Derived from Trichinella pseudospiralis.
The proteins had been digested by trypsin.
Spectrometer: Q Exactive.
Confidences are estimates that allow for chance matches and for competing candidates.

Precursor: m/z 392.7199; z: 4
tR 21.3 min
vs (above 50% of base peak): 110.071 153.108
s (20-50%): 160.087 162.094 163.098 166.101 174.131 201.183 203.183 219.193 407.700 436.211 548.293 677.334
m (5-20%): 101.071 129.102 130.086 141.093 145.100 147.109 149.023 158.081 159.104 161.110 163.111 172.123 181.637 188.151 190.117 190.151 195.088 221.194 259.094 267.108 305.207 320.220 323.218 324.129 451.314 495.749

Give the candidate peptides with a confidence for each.
[iTRAQ8plex]-QDEHGFVK[iTRAQ8plex]
How sure: 99%

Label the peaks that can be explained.
y1 451.31, b2 548.29, b3 677.33, b4++ 407.70, b5++ 436.21, internal EHG 324.13, immonium Q 101.07, immonium H 110.07

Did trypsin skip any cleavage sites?
None present.

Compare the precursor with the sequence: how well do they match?
Calculated m/z 392.7227 implies an error of -7.0 ppm.

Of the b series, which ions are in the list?
b2, b3, b4 and b5.